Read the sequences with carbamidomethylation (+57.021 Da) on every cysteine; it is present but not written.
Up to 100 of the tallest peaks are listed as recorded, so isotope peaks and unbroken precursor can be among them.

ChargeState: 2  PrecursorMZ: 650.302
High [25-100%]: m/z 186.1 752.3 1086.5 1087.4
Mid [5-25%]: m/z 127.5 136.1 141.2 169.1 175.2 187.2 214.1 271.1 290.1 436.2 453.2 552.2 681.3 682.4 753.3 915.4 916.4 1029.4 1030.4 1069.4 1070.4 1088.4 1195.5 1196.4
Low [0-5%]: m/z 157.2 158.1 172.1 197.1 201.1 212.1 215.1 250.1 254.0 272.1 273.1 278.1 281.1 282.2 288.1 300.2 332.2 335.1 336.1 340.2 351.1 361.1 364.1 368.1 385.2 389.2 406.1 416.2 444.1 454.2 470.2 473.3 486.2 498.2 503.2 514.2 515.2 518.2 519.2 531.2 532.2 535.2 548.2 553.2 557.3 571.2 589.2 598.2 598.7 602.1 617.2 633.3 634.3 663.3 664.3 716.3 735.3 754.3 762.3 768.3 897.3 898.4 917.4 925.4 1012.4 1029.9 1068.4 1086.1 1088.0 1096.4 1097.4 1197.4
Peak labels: 136.1 (imm(Y)) | 175.2 (y(1)) | 186.1 (a(2)) | 197.1 (b(2)-NH3) | 214.1 (b(2)) | 254.0 (b(3)-NH3) | 271.1 (b(3)) | 273.1 (y(2)-NH3) | 290.1 (y(2)) | 368.1 (b(4)-NH3) | 436.2 (y(3)-NH3) | 453.2 (y(3)) | 454.2 (y(3) iso1) | 531.2 (b(5)-NH3) | 548.2 (b(5)) | 552.2 (y(4)) | 553.2 (y(4) iso1) | 663.3 (y(5)-H2O) | 681.3 (y(5)) | 682.4 (y(5) iso1) | 735.3 (y(6)-NH3) | 752.3 (y(6)) | 753.3 (y(6) iso1) | 915.4 (y(7)) | 916.4 (y(7) iso1) | 1012.4 (y(8)-NH3) | 1029.4 (y(8)) | 1068.4 (y(9)-H2O) | 1069.4 (y(9)-NH3) | 1070.4 (y(9)-NH3 iso1) | 1086.5 (y(9)) | 1087.4 (y(9) iso1)
Call: NVGNYAEVYDR
Certainty: confident
Elemental formula: C56H82N16O20
Backbone bonds with an ion: 9 of 10
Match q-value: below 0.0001
From protein: Extracellular solute-binding protein, family 3 (Tery_1998, Q113S7)

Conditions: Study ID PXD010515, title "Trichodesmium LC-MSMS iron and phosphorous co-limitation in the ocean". The sample analysed here came from Trichodesmium erythraeum IMS101. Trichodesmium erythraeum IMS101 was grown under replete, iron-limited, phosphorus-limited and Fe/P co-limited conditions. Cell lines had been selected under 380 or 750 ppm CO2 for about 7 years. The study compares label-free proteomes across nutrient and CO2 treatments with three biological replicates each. Experimental condition: strain: IMS101. The digest was prepared with trypsin. What were the spectra measured on? Orbitrap Fusion. Fragments were measured at unit resolution, so match them within 0.5 m/z.